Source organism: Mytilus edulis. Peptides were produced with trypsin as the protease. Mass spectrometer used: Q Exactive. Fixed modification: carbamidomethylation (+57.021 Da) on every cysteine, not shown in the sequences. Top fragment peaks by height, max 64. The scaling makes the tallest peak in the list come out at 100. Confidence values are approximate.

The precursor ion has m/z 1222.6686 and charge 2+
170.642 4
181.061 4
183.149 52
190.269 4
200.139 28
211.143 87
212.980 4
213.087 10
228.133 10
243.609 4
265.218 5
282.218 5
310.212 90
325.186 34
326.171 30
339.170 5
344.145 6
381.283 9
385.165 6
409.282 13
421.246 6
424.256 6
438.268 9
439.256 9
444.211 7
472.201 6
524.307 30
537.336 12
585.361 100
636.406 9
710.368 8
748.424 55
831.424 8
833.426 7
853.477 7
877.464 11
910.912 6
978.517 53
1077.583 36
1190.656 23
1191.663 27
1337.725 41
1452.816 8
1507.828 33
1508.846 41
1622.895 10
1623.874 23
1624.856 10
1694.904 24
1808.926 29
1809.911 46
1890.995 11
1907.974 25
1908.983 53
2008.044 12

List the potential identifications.
NLPLVVDADGLFLVTEYPDLIK (0.99)

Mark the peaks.
183.149 → internal LP-CO
200.139 → a2+
211.143 → internal LP
213.087 → internal PD
228.133 → b2+
310.212 → internal PLV
325.186 → b3+
326.171 → internal PDL
409.282 → internal PLVV
421.246 → b4-NH3+
438.268 → b4+
439.256 → internal PDLI
524.307 → internal PLVVD
537.336 → b5+
585.361 → y5+
636.406 → b6+
748.424 → y6+
877.464 → y7+
978.517 → y8+
1077.583 → y9+
1190.656 → y10+
1191.663 → y10+ M+1
1337.725 → y11+
1507.828 → y13+
1622.895 → y14+
1808.926 → y16+
1890.995 → y17-NH3+
1907.974 → y17+
1908.983 → y17+ M+1

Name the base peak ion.
mz=585.361; ion=y5+; description=the last 5 residues (PDLIK), charge 1+

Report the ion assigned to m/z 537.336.
mz=537.336; ion=b5+; description=the first 5 residues (NLPLV), charge 1+

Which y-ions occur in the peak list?
y5, y6, y7, y8, y9, y10, y11, y13, y14, y16 and y17.

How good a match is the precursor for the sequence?
Calculated m/z: 1222.6698; error: -1.0 ppm.